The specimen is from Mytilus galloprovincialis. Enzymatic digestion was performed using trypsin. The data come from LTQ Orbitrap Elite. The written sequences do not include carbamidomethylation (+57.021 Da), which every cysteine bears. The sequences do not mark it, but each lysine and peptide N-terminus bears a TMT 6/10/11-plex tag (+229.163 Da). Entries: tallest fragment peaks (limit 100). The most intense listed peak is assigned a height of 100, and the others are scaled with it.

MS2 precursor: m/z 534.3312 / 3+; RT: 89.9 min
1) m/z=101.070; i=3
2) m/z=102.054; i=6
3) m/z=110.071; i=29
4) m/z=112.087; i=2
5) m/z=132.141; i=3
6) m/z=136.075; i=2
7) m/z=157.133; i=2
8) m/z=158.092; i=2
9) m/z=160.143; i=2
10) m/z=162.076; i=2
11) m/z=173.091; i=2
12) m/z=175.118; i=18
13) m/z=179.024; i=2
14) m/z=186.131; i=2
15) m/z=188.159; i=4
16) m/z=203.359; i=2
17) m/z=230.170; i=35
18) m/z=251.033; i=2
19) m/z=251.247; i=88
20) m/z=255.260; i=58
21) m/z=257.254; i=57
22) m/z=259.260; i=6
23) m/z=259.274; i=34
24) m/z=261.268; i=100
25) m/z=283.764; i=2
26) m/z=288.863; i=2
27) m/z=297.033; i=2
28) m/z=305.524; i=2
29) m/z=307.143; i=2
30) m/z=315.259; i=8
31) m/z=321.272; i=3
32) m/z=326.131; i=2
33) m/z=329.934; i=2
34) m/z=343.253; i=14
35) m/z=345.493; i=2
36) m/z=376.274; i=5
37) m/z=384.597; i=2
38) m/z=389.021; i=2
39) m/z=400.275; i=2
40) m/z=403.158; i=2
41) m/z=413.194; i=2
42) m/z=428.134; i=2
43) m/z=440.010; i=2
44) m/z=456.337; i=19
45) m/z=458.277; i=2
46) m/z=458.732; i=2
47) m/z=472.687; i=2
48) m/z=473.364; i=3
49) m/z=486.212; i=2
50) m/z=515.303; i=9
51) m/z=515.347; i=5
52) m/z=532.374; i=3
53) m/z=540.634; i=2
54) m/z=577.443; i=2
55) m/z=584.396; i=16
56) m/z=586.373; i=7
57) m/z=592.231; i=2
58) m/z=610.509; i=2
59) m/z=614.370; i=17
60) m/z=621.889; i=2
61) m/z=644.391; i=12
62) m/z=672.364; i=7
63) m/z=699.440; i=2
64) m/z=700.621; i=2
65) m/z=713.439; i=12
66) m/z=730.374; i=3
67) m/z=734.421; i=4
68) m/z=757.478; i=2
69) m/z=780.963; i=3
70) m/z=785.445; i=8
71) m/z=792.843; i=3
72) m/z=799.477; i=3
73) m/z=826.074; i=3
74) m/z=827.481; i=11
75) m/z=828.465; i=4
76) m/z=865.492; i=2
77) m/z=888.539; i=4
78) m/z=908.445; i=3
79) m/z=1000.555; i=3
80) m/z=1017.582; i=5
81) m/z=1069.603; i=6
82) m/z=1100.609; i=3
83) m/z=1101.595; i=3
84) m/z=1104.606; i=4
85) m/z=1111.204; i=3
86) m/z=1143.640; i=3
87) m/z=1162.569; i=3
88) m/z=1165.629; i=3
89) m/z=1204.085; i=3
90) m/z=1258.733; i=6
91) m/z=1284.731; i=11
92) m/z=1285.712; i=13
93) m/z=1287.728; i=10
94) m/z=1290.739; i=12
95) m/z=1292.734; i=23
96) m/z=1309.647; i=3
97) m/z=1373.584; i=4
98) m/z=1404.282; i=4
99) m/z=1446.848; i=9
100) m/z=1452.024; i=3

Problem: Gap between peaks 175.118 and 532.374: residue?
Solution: The two peaks differ by 357.256; this matches lysine (K) with a TMT 6/10/11-plex tag, residue mass 357.258.

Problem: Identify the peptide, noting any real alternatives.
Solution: LLQENIEKR (prob. 99%)

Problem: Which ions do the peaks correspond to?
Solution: 175.118: y1; 532.374: y2; 888.539: y5; 1017.582: y6; 1258.733: y8; 343.253: b1; 456.337: b2; 584.396: b3; 713.439: b4; 827.481: b5; 1069.603: b7; 158.092: y1-NH3; 515.347: y2-NH3; 644.391: y3-NH3; 757.478: y4-NH3; 1000.555: y6-NH3; 315.259: a1; 101.070: imm(Q); 102.054: imm(E); 112.087: imm(R-NH3); 230.170: tag ion

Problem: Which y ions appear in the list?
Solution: y1, y2, y5, y6 and y8.

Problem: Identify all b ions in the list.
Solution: b1, b2, b3, b4, b5 and b7.

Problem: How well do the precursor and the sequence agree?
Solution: Calculated m/z 534.3311 implies an error of +0.2 ppm.

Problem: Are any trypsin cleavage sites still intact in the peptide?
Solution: 1: after K8.